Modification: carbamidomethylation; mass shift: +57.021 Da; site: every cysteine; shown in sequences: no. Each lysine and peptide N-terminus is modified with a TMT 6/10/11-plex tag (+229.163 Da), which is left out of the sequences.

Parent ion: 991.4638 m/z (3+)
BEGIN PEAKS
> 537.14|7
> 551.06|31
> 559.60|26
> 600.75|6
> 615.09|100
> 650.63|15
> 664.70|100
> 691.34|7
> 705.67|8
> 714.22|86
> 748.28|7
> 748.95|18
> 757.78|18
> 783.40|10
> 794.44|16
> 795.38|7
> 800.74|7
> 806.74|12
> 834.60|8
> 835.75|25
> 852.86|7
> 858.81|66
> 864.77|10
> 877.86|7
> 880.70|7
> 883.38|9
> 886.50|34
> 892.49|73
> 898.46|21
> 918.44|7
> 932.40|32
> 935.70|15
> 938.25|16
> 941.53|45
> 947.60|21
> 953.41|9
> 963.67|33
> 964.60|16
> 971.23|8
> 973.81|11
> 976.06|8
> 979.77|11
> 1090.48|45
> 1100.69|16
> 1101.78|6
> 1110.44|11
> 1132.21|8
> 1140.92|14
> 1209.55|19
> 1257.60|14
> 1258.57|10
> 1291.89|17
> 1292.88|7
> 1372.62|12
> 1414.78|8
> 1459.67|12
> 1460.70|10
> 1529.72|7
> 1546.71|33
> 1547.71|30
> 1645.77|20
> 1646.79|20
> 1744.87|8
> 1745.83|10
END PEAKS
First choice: GILGYTEHQVVSSDFNSDTHSSTFD [confident, 99%]
Modifications: only the fixed ones
Calculated mass: 2971.3675 Da
Precursor mass error: +0.7 ppm
Matched intensity: 68%
Backbone bonds with an ion: 16 of 24
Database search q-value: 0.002
From protein: Glyceraldehyde-3-phosphate dehydrogenase (GAPDH, P04406)
Specificity: one end was not made by the enzyme
Ion assignments: 551.06 [b8^2], 615.09 [b9^2], 664.70 [b10^2], 714.22 [b11^2], 757.78 [b12^2], 794.44 [y7], 795.38 [y7 M+1], 806.74 [b20^3], 834.60 [b6], 835.75 [b21^3], 858.81 [b14^2 or y23^3], 898.46 [b23^3], 932.40 [b15^2], 947.60 [b24^3], 963.67 [b7], 964.60 [b7 M+1], 1090.48 [b18^2], 1100.69 [b8], 1101.78 [b8 M+1], 1110.44 [y10], 1140.92 [b19^2], 1209.55 [b20^2], 1257.60 [y11], 1258.57 [y11 M+1], 1372.62 [y12], 1459.67 [y13], 1460.70 [y13 M+1], 1529.72 [y14-NH3], 1546.71 [y14], 1547.71 [y14 M+1], 1645.77 [y15], 1646.79 [y15 M+1], 1744.87 [y16], 1745.83 [y16 M+1]

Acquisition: Taxon: Homo sapiens. Cleavage enzyme: trypsin. Mass spectrometer: Orbitrap Fusion Lumos. Fragmentation method: CID. Low-resolution MS/MS; allow 0.5 m/z on fragment masses.